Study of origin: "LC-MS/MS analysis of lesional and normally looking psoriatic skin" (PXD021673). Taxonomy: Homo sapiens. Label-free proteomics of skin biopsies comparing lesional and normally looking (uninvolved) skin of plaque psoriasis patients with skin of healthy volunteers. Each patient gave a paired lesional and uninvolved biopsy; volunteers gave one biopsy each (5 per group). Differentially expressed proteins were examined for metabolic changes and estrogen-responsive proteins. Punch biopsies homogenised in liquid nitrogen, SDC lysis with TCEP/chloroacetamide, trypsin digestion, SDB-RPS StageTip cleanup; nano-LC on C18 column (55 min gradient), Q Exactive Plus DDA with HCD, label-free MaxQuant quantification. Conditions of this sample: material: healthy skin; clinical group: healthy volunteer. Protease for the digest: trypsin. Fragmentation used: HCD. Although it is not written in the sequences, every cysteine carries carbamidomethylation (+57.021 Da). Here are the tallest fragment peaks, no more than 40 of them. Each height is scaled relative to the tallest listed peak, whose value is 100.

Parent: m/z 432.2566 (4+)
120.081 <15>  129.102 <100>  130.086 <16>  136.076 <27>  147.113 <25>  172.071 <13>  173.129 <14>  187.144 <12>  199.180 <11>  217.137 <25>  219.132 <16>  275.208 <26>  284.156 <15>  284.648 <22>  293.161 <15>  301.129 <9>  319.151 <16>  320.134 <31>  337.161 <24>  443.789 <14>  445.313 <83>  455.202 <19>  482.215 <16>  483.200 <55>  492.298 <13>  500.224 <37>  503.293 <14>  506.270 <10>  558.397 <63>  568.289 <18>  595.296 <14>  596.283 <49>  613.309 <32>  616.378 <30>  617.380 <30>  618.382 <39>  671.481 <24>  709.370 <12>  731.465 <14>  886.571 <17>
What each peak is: 129.102 y1-H2O | 130.086 y1-NH3 | 136.076 imm Y | 147.113 y1 | 172.071 NG internal | 275.208 y2 | 301.129 HY internal | 319.151 b3-H2O | 320.134 b3-NH3 | 337.161 b3 | 443.789 y9^2+ | 445.313 y4 | 482.215 b4-H2O | 483.200 b4-NH3 | 492.298 y10-NH3^2+ | 500.224 b4 | 558.397 y5 | 595.296 b5-H2O | 596.283 b5-NH3 | 613.309 b5 | 671.481 y6 | 709.370 b6-NH3 | 886.571 y9
Candidate sequences: {"QAHYILNGGTLLGLKK": "almost certain, 99%"}
Mods: none; Formula: C79H132N22O21; Calculated monoisotopic mass: 1724.9937 Da; Intensity explained: 69%; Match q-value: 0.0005; Protein match: Alpha-2-macroglobulin (A2M, P01023); Organism: Homo sapiens; Precursor neutral mass: 1724.997 Da; Peptide ends: one end was not made by the enzyme